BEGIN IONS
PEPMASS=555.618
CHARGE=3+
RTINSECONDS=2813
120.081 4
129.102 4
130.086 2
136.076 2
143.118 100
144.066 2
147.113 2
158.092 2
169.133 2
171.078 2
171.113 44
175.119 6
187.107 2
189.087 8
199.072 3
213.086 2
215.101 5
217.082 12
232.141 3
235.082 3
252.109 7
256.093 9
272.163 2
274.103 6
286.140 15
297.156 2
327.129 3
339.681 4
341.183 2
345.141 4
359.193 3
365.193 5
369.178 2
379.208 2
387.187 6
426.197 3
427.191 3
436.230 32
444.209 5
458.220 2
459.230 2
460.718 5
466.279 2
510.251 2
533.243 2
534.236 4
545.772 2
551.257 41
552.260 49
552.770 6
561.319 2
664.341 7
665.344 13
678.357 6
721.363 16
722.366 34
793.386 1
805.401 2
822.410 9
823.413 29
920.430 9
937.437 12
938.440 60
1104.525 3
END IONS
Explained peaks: 136.076 immonium Y; 158.092 y1-NH3; 175.119 y1; 235.082 b2-NH3; 252.109 b2; 339.681 y5++; 365.193 b3; 466.279 y3; 552.770 y9++; 561.319 b5; 664.341 b12++; 678.357 y5; 793.386 y6; 1104.525 y9
Rank 1: NHLPVPDVDPDKYR
Confidence in the match: 0.90
PTMs: none
Molecular formula: C74H113N21O23
Calculated monoisotopic mass: 1663.8318 Da
Intensity explained: 9%
Protein: sulfite oxidase (Esi_0008_0206, D7G747)
Species: Ectocarpus siliculosus
Measured neutral mass: 1663.832 Da
Residues whose order the peaks leave open: N1-H2, P4-V5, P6-V8, P10-D11

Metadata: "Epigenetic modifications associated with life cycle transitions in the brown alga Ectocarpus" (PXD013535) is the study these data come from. Sample species: Ectocarpus siliculosus. Proteins were subjected to digestion with trypsin. The mass spectrometer used was Q Exactive HF-X, with HCD as the fragmentation method.